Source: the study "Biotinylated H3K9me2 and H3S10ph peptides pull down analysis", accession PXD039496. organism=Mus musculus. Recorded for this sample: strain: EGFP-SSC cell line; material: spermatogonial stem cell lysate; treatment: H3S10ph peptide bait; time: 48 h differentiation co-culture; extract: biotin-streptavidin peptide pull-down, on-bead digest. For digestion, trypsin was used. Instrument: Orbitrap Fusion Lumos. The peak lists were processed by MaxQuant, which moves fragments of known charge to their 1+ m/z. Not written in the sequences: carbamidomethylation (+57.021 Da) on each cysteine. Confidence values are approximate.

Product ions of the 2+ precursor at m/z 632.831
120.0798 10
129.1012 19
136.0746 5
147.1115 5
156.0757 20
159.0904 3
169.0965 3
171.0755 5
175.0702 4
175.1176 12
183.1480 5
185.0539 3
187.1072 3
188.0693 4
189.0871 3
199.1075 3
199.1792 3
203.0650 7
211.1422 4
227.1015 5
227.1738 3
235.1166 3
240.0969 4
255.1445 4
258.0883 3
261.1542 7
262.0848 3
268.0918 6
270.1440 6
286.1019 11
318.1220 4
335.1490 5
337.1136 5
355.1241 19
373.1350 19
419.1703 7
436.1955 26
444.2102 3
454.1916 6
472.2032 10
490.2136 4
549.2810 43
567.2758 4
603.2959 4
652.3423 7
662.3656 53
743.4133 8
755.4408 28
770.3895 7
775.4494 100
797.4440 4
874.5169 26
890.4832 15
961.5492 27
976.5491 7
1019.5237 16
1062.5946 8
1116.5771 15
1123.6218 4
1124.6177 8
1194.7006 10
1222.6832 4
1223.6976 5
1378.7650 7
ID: DSTSVLLITCR
Certainty: confident, 99%
Chemical formula: C52H93N15O19S
Matched intensity: 57%
Cleavages seen: 9 of 10
Source protein: UPF0711 protein C18orf21 homolog (Q5XFZ0)
Neutral mass: 1263.647 Da
Ions assigned: 775.4494 is y6, 662.3656 is y5, 549.2810 is y4, 961.5492 is y8, 436.1955 is y3, 874.5169 is y7, 373.1350 is b4-H2O, 175.1176 is y1, 286.1019 is b3-H2O, 472.2032 is b5-H2O, 1062.5946 is y9, 203.0650 is b2, 419.1703 is y3-NH3, 335.1490 is y2, 171.0755 is int ST-H2O, 175.0702 is a2, 490.2136 is b5, 603.2959 is b6, 318.1220 is y2-NH3, 169.0965 is int SV-H2O, 199.1792 is int LL-CO, 227.1738 is int LL, 262.0848 is int TC, 185.0539 is b2-H2O, 187.1072 is int SV, 189.0871 is int ST